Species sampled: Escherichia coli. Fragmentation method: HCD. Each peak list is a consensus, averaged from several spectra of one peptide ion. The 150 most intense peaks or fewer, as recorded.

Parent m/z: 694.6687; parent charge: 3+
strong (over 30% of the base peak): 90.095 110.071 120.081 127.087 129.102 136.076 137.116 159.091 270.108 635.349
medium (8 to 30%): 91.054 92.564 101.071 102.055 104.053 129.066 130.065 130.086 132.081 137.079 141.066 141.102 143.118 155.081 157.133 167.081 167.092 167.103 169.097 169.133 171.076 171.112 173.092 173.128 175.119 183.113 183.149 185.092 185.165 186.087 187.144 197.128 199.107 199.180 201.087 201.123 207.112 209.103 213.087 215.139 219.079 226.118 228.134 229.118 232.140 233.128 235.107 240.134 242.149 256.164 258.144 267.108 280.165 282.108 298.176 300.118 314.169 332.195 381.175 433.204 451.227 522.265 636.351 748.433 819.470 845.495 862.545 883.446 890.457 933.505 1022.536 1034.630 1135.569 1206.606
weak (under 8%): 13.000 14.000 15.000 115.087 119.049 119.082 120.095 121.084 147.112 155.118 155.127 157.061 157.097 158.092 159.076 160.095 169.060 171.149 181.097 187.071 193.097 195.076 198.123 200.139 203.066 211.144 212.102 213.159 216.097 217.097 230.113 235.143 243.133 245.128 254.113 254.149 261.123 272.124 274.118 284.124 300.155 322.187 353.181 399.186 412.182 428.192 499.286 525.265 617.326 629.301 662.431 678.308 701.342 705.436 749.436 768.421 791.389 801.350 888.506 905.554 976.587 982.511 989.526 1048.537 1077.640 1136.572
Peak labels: [(314.169, "y2"), (451.227, "y3"), (226.118, "y3++"), (522.265, "y4"), (635.349, "y5"), (748.433, "y6"), (819.470, "y7"), (933.505, "y8"), (1048.537, "y9"), (1135.569, "y10"), (1206.606, "y11"), (155.081, "b2"), (270.108, "b3"), (127.087, "a2"), (240.134, "internal SGI-H2O"), (258.144, "internal SGI"), (322.187, "internal LAH"), (102.055, "imm(E)"), (110.071, "imm(H)"), (136.076, "imm(Y)"), (159.091, "imm(W)"), (137.079, "imm(Y) isotope"), (160.095, "imm(W) isotope"), (636.351, "y5 isotope"), (749.436, "y6 isotope"), (1136.572, "y10 isotope")]
Peptide matches:
* GPDWSGIYASDNAILAHER[Label:13C(6)15N(4)] (0.99)
Modified residues: a heavy SILAC label on R19
Elemental formula: C85[13C]6H134N22[15N]4O30
Matched intensity: 31%
Protein match: Asparagine synthetase B [glutamine-hydrolyzing] (asnB, P22106)
Stretches of unproven order: G1-P2, W4-Y8, E18-R19